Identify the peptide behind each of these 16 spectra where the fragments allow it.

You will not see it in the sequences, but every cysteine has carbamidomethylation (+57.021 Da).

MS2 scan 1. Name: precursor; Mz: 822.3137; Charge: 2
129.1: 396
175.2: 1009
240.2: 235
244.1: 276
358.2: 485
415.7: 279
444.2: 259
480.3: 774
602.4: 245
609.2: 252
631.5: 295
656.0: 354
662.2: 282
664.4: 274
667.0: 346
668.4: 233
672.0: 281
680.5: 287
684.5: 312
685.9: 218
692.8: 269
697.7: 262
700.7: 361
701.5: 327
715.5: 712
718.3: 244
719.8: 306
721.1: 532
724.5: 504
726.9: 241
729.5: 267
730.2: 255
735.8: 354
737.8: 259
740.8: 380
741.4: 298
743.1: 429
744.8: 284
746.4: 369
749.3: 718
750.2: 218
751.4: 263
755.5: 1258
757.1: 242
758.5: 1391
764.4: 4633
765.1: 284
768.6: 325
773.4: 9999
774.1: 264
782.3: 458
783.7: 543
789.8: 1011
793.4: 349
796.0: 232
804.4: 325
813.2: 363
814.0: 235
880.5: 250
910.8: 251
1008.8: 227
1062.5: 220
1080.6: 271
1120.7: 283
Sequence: GSS[Phospho]EEDEDARTPDR
Match probability: 90%
Runners-up: GS[Phospho]SEEDEDARTPDR - 10%
Annotation (best match): 175.2 is y1 | 715.5 is y6 | 773.4 is precursor-98^2+

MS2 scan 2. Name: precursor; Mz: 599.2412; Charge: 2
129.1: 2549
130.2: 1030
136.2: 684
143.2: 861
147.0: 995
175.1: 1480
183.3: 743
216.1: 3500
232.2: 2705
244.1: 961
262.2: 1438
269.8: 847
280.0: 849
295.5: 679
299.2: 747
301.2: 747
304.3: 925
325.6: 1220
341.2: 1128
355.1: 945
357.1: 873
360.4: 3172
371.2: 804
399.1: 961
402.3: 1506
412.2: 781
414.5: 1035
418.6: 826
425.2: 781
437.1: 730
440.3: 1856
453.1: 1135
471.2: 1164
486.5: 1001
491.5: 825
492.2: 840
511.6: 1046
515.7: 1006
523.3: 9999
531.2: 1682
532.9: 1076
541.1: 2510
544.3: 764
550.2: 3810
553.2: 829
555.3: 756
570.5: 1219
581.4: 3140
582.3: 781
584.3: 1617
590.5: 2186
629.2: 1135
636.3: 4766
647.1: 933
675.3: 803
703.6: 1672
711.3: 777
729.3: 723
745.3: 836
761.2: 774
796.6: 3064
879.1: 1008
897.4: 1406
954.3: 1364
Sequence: Y[Phospho]GTCIYQGR
Match probability: 95%
Annotation: 136.2 is imm. Y | 175.1 is y1 | 216.1 is a1 | 232.2 is y2 | 262.2 is y4^2+ | 301.2 is b2 | 360.4 is y3 | 402.3 is b3 | 523.3 is y4 | 544.3 is b4-18 | 590.5 is precursor-18^2+ | 636.3 is y5 | 675.3 is b5 | 796.6 is y6 | 897.4 is y7 | 954.3 is y8

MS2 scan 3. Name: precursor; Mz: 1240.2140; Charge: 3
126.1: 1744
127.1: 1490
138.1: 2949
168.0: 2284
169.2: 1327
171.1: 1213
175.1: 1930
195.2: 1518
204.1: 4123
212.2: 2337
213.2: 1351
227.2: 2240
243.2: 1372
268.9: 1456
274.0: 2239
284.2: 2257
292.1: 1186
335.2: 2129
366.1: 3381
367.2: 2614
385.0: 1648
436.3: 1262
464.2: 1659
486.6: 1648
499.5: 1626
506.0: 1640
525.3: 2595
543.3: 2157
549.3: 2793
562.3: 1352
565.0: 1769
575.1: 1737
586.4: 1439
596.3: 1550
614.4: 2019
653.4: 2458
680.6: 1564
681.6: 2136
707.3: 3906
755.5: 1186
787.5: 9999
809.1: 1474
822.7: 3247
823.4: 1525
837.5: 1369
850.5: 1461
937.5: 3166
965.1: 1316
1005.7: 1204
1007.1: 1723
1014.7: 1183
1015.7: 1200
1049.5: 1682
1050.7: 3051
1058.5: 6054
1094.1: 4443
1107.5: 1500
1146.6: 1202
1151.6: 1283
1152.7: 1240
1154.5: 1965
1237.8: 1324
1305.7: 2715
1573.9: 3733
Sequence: unknown

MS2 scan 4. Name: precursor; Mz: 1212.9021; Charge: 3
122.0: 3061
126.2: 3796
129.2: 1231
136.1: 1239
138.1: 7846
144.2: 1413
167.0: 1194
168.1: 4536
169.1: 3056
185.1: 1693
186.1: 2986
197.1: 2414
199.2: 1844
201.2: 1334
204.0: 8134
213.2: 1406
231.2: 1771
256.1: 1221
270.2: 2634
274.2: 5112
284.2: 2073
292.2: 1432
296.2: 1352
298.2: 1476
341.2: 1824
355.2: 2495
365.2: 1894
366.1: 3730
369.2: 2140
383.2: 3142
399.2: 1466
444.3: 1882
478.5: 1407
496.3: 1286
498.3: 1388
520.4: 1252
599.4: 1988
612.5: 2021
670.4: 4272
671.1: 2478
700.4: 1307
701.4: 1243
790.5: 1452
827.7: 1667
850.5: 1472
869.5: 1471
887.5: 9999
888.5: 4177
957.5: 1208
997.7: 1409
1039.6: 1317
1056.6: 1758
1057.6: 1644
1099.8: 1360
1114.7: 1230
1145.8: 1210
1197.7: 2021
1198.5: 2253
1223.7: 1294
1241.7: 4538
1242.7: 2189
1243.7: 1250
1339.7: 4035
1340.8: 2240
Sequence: not identified

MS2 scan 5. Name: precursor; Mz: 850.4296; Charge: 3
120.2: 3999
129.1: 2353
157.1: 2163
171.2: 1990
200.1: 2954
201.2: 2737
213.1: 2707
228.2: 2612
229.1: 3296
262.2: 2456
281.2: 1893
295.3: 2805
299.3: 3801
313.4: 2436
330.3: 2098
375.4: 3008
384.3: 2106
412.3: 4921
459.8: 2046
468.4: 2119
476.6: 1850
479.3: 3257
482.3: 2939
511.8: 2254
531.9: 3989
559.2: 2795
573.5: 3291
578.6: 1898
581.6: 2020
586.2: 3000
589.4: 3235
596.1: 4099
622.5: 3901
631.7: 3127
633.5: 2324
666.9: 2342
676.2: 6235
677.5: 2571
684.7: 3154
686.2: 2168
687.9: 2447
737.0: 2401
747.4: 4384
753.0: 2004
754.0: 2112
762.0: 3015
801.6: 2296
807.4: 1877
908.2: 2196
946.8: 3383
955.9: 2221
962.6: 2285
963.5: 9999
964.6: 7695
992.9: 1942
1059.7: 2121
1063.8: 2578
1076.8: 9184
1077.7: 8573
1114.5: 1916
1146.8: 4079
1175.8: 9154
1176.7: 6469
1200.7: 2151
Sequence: GVAALTS[Phospho]DPAVQAIVLDTASDVLDK
Match probability: 75%
Runners-up: GVAALT[Phospho]SDPAVQAIVLDTASDVLDK - 20%
Annotation (best match): 129.1 is a2 or y1-18 | 157.1 is b2 | 200.1 is a3 | 228.2 is b3 | 262.2 is y2 | 281.2 is b4-18 | 295.3 is y5^2+ | 299.3 is b4 | 375.4 is y3 | 384.3 is a5 | 412.3 is b5 | 482.3 is y9^2+ or b10^2+ | 589.4 is y5 | 596.1 is b12^2+ | 622.5 is b13-18^2+ | 631.7 is b13^2+ | 676.2 is y6 | 687.9 is b14^2+ | 747.4 is y7 | 963.5 is y9 or b10 | 1059.7 is y10-17 | 1076.8 is y10 | 1175.8 is y11 | 1176.7 is y11 13C

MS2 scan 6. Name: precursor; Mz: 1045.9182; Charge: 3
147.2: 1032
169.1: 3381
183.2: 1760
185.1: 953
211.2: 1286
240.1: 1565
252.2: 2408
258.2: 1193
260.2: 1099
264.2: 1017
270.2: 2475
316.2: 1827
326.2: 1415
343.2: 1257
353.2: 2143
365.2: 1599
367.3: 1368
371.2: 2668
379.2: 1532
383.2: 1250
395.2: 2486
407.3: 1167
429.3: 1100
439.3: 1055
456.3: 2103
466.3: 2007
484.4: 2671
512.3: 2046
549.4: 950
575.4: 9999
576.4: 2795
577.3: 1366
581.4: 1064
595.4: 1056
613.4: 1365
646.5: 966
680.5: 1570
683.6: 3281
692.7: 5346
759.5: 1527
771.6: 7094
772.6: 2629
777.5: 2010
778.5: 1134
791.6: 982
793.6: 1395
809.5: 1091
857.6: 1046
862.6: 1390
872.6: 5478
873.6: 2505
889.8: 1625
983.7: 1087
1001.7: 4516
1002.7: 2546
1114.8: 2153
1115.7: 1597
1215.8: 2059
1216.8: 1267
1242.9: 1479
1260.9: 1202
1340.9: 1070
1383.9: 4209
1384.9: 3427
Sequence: LGSLLPVLS[Phospho]PTSLPSPLPATLETPVPAFLK
Match probability: 65%
Runners-up: LGSLLPVLSPTSLPS[Phospho]PLPATLETPVPAFLK - 15%; LGSLLPVLSPTS[Phospho]LPSPLPATLETPVPAFLK - 10%; LGSLLPVLSPT[Phospho]SLPSPLPATLETPVPAFLK - 5%
Annotation (best match): 147.2 is y1 | 240.1 is b3-18 or y4^2+ | 258.2 is b3 | 260.2 is y2 | 353.2 is b4-18 | 371.2 is b4 | 407.3 is y3 | 466.3 is b5-18 | 484.4 is b5 | 575.4 is y5 | 576.4 is y5 13C | 581.4 is b6 | 680.5 is b7 | 692.7 is y13^2+ | 771.6 is y7 | 772.6 is y7 13C | 793.6 is b8 | 862.6 is b9-98 | 872.6 is y8 | 873.6 is y8 13C | 889.8 is y17^2+ | 983.7 is y9-18 | 1001.7 is y9 | 1002.7 is y9 13C | 1114.8 is y10 | 1115.7 is y10 13C | 1215.8 is y11 | 1216.8 is y11 13C | 1260.9 is b13-98 | 1383.9 is y13 | 1384.9 is y13 13C

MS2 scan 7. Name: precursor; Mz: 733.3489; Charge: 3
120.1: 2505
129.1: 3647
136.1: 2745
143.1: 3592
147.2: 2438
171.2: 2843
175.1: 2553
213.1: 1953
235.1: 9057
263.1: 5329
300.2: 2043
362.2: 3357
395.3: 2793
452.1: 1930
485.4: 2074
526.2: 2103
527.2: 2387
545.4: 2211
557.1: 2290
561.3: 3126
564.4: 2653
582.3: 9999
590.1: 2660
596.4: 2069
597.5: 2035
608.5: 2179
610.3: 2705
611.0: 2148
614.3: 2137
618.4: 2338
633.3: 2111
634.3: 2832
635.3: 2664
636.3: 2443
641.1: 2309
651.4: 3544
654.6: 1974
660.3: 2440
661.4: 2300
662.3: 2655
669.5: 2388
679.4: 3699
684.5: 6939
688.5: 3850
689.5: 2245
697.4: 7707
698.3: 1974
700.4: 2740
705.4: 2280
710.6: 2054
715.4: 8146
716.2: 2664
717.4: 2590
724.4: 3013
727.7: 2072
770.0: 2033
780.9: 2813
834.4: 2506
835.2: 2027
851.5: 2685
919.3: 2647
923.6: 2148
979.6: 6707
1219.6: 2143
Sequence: DFVAPHLAQPTGSQS[Phospho]PPPGSK
Match probability: 75%
Runners-up: DFVAPHLAQPTGS[Phospho]QSPPPGSK - 20%
Annotation (best match): 120.1 is imm. F | 129.1 is y1-18 | 147.2 is y1 | 235.1 is a2 | 263.1 is b2 | 362.2 is b3 | 485.4 is y5 | 561.3 is y12-98^2+ or y11^2+ | 582.3 is y6 | 610.3 is y12^2+ | 651.4 is y7-98 | 727.7 is precursor-18^3+ | 851.5 is b8 | 979.6 is b9 | 1219.6 is y12

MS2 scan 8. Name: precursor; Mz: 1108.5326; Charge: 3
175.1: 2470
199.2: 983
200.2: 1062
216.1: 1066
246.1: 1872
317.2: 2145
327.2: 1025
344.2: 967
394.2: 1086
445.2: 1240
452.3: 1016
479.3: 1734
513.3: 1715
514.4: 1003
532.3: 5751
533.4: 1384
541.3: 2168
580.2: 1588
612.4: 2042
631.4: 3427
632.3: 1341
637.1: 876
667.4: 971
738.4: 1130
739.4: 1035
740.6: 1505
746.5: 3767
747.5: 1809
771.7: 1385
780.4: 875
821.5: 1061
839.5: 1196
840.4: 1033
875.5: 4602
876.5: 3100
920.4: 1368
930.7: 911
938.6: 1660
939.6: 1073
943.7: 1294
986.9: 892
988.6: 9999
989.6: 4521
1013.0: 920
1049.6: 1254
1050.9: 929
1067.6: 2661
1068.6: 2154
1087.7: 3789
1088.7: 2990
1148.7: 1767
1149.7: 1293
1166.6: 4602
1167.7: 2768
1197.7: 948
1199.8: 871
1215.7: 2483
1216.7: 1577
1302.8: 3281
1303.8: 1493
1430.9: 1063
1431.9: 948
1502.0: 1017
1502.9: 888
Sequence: TPQGPVSATVEVSS[Phospho]PTGFAQSQVLEDVSQAAR
Match probability: 70%
Runners-up: TPQGPVSATVEVSSPT[Phospho]GFAQSQVLEDVSQAAR - 20%
Annotation (best match): 175.1 is y1 | 199.2 is b2 | 246.1 is y2 | 317.2 is y3 | 327.2 is b3 | 445.2 is y4 | 532.3 is y5 | 533.4 is y5 13C | 580.2 is b6 | 631.4 is y6 | 632.3 is y6 13C | 667.4 is b7 | 738.4 is b8 | 746.5 is y7 | 747.5 is y7 13C | 821.5 is b9-18 | 839.5 is b9 | 875.5 is y8 | 876.5 is y8 13C | 920.4 is b10-18 | 938.6 is b10 | 939.6 is b10 13C | 943.7 is y18-18^2+ | 988.6 is y9 | 989.6 is y9 13C | 1049.6 is b11-18 | 1067.6 is b11 | 1068.6 is b11 13C | 1087.7 is y10 | 1088.7 is y10 13C | 1148.7 is b12-18 | 1149.7 is b12-18 13C | 1166.6 is b12 | 1167.7 is b12 13C | 1197.7 is y11-18 | 1215.7 is y11 | 1216.7 is y11 13C | 1302.8 is y12 | 1303.8 is y12 13C | 1430.9 is y13 | 1431.9 is y13 13C

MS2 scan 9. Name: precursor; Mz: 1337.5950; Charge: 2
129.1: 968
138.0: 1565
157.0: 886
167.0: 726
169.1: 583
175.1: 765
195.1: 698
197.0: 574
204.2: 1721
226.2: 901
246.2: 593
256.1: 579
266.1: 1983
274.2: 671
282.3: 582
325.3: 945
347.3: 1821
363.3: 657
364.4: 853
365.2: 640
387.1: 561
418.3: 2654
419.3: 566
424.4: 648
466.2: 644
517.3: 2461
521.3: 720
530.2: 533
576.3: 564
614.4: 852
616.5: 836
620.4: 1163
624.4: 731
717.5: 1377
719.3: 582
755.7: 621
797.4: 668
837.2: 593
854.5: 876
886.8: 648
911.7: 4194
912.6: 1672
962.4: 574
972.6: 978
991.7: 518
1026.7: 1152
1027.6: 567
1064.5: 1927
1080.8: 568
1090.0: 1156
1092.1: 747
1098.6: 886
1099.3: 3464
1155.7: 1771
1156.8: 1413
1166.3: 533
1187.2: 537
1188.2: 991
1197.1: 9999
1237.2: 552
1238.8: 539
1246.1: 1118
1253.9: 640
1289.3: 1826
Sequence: AIPVS[Phospho]PSAVEEDEDEDGHTVVATAR
Match probability: 90%
Runners-up: AIPVSPS[Phospho]AVEEDEDEDGHTVVATAR - 10%
Annotation (best match): 175.1 is y1 | 246.2 is y2 | 282.3 is b3 | 347.3 is y3 | 363.3 is b4-18 | 418.3 is y4 | 419.3 is y4 13C | 517.3 is y5 | 530.2 is b5-18 | 616.5 is y6 | 717.5 is y7 | 854.5 is y8 | 911.7 is y9 | 912.6 is y9 13C | 1026.7 is y10 | 1027.6 is y10 13C | 1098.6 is y21-98^2+ | 1155.7 is y11 | 1156.8 is y11 13C | 1166.3 is b23-98^2+ | 1188.2 is y22-18^2+ | 1197.1 is y22^2+

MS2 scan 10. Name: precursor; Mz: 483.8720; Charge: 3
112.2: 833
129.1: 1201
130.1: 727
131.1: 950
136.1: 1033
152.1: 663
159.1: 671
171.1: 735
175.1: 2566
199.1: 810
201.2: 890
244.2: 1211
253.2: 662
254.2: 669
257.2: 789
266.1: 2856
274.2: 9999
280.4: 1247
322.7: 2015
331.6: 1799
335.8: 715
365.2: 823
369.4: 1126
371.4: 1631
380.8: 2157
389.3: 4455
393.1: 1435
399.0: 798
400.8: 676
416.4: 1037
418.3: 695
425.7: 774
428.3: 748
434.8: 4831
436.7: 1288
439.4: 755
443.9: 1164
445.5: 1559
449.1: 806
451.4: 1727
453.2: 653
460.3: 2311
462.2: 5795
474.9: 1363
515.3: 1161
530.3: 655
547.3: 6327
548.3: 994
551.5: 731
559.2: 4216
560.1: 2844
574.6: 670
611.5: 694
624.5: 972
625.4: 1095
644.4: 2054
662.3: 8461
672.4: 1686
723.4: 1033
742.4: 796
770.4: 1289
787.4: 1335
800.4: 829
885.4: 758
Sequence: EGSHS[Phospho]PLDSADVR
Match probability: 55%
Runners-up: EGS[Phospho]HSPLDSADVR - 40%
Annotation (best match): 159.1 is a2 | 175.1 is y1 | 257.2 is y2-17 | 274.2 is y2 | 331.6 is y6^2+ | 389.3 is y3 | 393.1 is y10^3+ or b4-18 | 436.7 is y8^2+ | 451.4 is precursor-98^3+ | 460.3 is y4 | 530.3 is y5-17 | 547.3 is y5 | 548.3 is y5 13C | 662.3 is y6 | 770.4 is b7-18 | 885.4 is b8-18

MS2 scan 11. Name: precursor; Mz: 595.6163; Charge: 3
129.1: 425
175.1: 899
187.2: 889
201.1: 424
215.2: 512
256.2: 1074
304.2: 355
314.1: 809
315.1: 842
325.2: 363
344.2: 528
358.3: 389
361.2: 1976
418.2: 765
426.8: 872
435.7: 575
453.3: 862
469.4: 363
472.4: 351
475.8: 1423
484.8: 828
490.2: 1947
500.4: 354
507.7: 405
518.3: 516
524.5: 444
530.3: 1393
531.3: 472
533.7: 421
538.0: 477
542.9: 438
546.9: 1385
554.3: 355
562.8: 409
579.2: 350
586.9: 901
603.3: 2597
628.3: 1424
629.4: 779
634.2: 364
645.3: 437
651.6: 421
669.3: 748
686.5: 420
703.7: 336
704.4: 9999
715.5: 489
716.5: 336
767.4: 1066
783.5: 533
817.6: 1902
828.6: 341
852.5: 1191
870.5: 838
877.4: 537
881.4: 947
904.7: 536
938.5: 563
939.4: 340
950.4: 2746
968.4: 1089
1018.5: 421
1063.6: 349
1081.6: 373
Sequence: RVS[Phospho]QTDNSITLEWR
Match probability: 95%
Runners-up: RVSQT[Phospho]DNSITLEWR - 5%
Annotation (best match): 129.1 is a1 | 175.1 is y1 | 256.2 is b2 | 325.2 is b3-98 | 344.2 is y2-17 | 361.2 is y2 | 435.7 is b8-98^2+ | 475.8 is b8-18^2+ | 484.8 is b8^2+ | 490.2 is y3 | 542.9 is b10-98^2+ | 554.3 is b5-98 | 603.3 is y4 | 634.2 is b5-18 | 669.3 is b6-98 | 686.5 is y5-18 | 704.4 is y5 | 767.4 is b6 | 783.5 is b7-98 | 817.6 is y6 | 881.4 is b7 | 950.4 is b8-18 | 968.4 is b8

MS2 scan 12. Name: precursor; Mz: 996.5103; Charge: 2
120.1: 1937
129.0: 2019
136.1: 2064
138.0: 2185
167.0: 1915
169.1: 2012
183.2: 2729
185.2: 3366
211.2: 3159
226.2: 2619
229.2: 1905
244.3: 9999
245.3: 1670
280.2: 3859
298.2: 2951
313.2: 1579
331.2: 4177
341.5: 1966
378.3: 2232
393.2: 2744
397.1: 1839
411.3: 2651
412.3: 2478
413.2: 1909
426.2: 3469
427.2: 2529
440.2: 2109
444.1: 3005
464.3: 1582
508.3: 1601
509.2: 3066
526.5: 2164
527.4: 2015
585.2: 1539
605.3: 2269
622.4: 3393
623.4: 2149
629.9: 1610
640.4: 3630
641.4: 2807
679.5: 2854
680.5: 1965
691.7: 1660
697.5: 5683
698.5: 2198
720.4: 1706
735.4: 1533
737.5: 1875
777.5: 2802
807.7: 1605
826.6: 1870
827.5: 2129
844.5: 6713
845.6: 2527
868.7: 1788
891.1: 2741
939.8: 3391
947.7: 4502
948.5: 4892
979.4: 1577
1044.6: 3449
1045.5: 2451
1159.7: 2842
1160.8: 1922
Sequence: LPS[Phospho]INDLDSIFGPVLSPK
Match probability: 95%
Runners-up: LPSINDLDS[Phospho]IFGPVLSPK - 5%
Annotation (best match): 120.1 is imm. F | 183.2 is a2 | 211.2 is b2 | 226.2 is y2-18 | 244.3 is y2 | 280.2 is b3-98 | 313.2 is y3-18 | 331.2 is y3 | 378.3 is b3 | 393.2 is b4-98 | 605.3 is b5 | 622.4 is b6-98 | 640.4 is y6 | 697.5 is y7 | 698.5 is y7 13C | 720.4 is b6 | 735.4 is b7-98 | 826.6 is y8-18 | 827.5 is y8-17 | 844.5 is y8 | 845.6 is y8 13C | 939.8 is y17^2+ | 947.7 is precursor-98^2+ | 948.5 is b8 | 1044.6 is y10 | 1045.5 is y10 13C | 1159.7 is y11 | 1160.8 is y11 13C

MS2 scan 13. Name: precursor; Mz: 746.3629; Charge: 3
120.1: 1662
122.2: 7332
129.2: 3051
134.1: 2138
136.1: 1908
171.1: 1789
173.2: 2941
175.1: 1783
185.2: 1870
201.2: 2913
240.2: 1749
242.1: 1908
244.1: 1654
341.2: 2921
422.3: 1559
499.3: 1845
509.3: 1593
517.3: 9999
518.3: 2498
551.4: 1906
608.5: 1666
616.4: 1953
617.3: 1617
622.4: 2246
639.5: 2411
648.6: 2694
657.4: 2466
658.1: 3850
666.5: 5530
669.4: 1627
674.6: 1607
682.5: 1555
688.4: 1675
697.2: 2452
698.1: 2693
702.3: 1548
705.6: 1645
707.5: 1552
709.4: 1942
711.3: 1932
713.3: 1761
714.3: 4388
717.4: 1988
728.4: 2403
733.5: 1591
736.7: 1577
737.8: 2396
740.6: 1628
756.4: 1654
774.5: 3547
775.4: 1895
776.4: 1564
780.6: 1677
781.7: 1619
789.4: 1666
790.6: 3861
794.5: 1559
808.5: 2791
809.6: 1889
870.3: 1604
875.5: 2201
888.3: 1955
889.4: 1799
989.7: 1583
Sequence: TVGT[Phospho]PIASVPGSTNTGTVPGSEK
Match probability: 75%
Runners-up: T[Phospho]VGTPIASVPGSTNTGTVPGSEK - 25%
Annotation (best match): 129.2 is y1-18 | 173.2 is a2 | 201.2 is b2 | 240.2 is b3-18 | 341.2 is b4-98 | 499.3 is y5-18 | 517.3 is y5 | 518.3 is y5 13C | 551.4 is b6-98 | 616.4 is y6 | 622.4 is b7-98 | 666.5 is y14^2+ | 709.4 is b8-98 | 717.4 is y7 | 740.6 is precursor-18^3+ | 774.5 is y8 | 775.4 is y8 13C | 789.4 is b8-18 | 808.5 is b9-98 | 809.6 is b9-98 13C | 875.5 is y9 | 989.7 is y10

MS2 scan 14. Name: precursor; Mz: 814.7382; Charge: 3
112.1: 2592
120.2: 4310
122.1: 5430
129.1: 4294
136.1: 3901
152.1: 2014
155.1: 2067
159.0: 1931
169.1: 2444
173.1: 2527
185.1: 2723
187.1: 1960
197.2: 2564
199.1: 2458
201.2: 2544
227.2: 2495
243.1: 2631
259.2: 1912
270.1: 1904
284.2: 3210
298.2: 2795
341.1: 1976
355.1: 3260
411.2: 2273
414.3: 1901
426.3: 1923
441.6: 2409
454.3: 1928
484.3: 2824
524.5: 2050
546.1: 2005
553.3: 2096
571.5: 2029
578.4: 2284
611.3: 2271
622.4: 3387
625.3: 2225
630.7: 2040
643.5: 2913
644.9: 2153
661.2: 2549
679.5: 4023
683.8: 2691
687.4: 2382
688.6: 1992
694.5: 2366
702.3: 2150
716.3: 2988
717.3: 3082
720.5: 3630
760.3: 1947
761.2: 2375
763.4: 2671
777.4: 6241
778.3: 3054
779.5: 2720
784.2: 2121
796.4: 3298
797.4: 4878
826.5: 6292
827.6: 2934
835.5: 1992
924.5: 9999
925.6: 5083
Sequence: IEKLPS[Phospho]INDLDSIFGPVLS[Phospho]PK
Match probability: 90%
Runners-up: IEKLPSINDLDS[Phospho]IFGPVLS[Phospho]PK - 10%
Annotation (best match): 120.2 is imm. F | 129.1 is y1-18 | 227.2 is y2-17 | 243.1 is b2 | 411.2 is y3 | 426.3 is y4-98 | 484.3 is b4 | 571.5 is y11-98^2+ | 622.4 is y6-98 | 679.5 is y7-98 | 694.5 is b12-18^2+ | 702.3 is y6-18 | 720.5 is y6 | 760.3 is b13^2+ or y7-17 | 777.4 is y7 | 778.3 is y7 13C | 826.5 is y8-98 | 827.6 is y8-98 13C | 924.5 is y8 | 925.6 is y8 13C

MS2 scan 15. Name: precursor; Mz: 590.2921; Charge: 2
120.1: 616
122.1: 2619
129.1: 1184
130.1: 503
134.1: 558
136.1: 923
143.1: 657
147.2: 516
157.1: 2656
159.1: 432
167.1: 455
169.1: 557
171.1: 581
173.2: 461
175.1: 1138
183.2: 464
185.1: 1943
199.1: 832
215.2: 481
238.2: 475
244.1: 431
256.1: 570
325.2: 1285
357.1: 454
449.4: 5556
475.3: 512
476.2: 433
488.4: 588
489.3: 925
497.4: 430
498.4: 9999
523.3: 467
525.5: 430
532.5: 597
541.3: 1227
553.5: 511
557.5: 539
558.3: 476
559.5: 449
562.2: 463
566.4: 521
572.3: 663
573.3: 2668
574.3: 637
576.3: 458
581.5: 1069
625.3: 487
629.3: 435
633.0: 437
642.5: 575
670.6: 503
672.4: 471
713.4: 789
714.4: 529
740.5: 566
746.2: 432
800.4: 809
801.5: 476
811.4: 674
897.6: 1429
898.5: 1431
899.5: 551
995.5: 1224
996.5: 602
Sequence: ALPSAS[Phospho]PTSIR
Match probability: 99%
Annotation: 157.1 is a2 or y1-18 | 167.1 is b2-18 | 175.1 is y1 | 185.1 is b2 | 449.4 is y9-98^2+ | 489.3 is y9-18^2+ | 498.4 is y9^2+ | 541.3 is precursor-98^2+ | 573.3 is y5 | 574.3 is y5 13C | 581.5 is precursor-18^2+ | 642.5 is y6-98 | 713.4 is y7-98 | 800.4 is y8-98 | 801.5 is y8-98 13C | 811.4 is y7 | 897.6 is y9-98 | 898.5 is y8 | 899.5 is y8 13C | 995.5 is y9 | 996.5 is y9 13C

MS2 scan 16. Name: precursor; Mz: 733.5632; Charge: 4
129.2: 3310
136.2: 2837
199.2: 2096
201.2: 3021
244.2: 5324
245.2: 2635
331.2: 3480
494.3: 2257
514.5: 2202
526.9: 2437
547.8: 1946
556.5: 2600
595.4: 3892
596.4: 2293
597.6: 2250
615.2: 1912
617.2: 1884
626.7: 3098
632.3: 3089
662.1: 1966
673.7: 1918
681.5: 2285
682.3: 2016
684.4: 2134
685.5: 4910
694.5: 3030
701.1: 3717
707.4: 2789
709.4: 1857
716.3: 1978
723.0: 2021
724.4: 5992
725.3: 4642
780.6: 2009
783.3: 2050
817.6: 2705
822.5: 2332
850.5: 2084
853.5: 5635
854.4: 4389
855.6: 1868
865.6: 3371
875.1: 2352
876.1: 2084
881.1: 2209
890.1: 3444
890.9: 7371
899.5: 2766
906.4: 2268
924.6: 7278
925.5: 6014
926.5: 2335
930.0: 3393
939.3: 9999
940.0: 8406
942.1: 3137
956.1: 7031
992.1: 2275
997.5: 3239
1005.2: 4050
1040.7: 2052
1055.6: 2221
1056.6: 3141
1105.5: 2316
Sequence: IERDS[Phospho]REHEEPTTSEMAEETYSPK
Match probability: 90%
Annotation: 129.2 is y1-18 | 136.2 is imm. Y | 244.2 is y2 | 331.2 is y3 | 494.3 is y4 | 595.4 is y5 | 617.2 is b9^2+ | 632.3 is b10-98^2+ | 707.4 is y6-17 | 709.4 is precursor-98^4+ | 724.4 is y6 | 780.6 is b12^2+ | 850.5 is y15^2+ | 853.5 is y7 | 890.1 is b15-98^2+ | 924.6 is y8 | 939.3 is b15^2+ | 1055.6 is y9 or b18-98^2+

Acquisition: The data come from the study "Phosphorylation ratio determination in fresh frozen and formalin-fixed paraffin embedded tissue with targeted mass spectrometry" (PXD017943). The sample was prepared from Homo sapiens. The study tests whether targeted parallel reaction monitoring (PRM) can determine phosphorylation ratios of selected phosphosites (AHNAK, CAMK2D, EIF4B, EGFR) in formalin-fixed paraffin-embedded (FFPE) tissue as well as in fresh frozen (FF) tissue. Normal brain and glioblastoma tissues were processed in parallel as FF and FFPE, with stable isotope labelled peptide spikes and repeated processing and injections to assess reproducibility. The experiment used Orbitrap Fusion Lumos as its mass spectrometer. The fragment scans are low resolution (about ±0.5 m/z).